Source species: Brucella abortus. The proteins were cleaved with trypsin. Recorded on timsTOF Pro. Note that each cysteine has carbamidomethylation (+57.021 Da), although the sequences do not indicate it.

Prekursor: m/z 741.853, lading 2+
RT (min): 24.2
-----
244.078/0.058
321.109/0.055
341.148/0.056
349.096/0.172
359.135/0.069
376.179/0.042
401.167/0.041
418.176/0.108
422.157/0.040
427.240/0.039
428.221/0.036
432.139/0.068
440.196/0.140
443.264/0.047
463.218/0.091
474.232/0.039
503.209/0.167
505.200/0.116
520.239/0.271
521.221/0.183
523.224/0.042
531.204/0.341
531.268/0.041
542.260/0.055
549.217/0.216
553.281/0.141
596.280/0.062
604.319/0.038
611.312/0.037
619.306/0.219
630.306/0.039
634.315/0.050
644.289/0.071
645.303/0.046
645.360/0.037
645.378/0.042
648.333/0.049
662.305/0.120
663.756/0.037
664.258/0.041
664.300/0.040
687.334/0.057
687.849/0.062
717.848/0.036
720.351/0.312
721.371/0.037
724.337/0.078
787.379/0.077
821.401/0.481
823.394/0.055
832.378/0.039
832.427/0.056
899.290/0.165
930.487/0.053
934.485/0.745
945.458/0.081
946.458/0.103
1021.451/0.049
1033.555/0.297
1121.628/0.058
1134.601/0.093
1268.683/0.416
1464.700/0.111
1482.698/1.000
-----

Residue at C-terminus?
Lysine, symbol K.

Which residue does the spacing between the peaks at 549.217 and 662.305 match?
Observed difference: 113.088. Matching residue: leucine or isoleucine (L/I). Residue mass: 113.084.

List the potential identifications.
* MGCTVITTVGSNDK (secure)

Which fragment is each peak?
321.11 a3, 349.10 b3, 376.18 y3, 418.18 internal-GCTV, 432.14 b4-H2O, 463.22 y4, 503.21 y5-NH3, 520.24 y5, 521.22 a5, 531.20 b5-H2O, 549.22 b5, 619.31 y6, 644.29 b6-H2O, 662.31 b6, 720.35 y7, 821.40 y8, 934.49 y9, 945.46 b9-H2O, 1033.56 y10, 1134.60 y11, 1482.70 precursor
Probably co-isolated: VDPQIVDATTPAQK, charge 2, m/z 741.90; its peaks: 443.26 y4, 645.36 y6, 930.49 y9, 1268.68 y12